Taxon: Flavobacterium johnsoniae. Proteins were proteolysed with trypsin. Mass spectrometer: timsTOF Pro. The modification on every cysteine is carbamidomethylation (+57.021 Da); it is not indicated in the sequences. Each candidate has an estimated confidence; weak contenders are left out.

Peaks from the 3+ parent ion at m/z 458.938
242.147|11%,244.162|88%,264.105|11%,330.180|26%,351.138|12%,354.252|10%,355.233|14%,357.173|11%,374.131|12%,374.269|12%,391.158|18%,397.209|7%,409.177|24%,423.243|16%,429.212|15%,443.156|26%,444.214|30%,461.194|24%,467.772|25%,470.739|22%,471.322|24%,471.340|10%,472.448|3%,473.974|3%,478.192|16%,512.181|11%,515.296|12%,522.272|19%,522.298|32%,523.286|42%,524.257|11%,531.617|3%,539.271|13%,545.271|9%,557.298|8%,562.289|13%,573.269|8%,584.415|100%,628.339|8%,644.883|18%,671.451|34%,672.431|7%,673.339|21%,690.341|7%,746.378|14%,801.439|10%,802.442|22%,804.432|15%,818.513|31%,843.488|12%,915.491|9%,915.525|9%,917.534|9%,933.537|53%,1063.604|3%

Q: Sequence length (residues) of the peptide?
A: 12 residues in total.

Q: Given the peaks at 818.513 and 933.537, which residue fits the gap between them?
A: The gap comes to 115.024. The residue that fits is aspartate (D), residue mass 115.027.

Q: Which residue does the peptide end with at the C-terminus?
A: K, that is, lysine.

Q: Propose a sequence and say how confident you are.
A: SLIQDFSIVKPK (0.99)

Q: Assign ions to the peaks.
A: 244.162 is y2+, 471.322 is y4+, 584.415 is y5+, 671.451 is y6+, 818.513 is y7+, 933.537 is y8+, 557.298 is b5+, 354.252 is y3-H2O+, 355.233 is y3-NH3+, 915.525 is y8-H2O+, 522.298 is y9-H2O++, 478.192 is int. QDFS